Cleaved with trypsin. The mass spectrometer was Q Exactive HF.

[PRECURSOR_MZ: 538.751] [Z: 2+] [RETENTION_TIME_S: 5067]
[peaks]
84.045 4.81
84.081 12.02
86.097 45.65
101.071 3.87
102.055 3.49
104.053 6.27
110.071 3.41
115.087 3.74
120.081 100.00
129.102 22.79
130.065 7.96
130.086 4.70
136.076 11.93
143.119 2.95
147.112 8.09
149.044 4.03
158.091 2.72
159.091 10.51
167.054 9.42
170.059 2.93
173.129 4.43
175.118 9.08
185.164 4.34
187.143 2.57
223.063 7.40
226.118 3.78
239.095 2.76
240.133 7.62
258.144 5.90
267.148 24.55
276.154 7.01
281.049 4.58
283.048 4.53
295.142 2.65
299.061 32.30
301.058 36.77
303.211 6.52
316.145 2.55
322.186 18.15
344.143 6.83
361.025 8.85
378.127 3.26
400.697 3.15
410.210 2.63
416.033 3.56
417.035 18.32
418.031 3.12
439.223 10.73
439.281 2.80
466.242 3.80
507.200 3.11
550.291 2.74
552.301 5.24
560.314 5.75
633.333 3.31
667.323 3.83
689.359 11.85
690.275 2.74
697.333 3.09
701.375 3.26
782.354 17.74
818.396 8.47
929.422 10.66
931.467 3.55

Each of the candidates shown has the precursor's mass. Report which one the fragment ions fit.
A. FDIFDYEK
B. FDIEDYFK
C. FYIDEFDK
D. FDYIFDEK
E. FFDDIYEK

Which one? E, FFDDIYEK. Count of matched b and y ions: 4 for A, 2 for B, 2 for C, 3 for D and 7 for E.

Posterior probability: 99%
Interpreted peaks:
F immonium: 120.081
L/I immonium: 86.097
a2: 267.148
y1-H2O: 129.102
y6: 782.354
K-NH3 immonium: 84.081
Y immonium: 136.076
y7: 929.422
y1: 147.112
y2: 276.154
int(DDI): 344.143
y2-H2O: 258.144
y4: 552.301
E-H2O immonium: 84.045
y1-NH3: 130.086
y5: 667.323
E immonium: 102.055
int(FDD): 378.127
b2: 295.142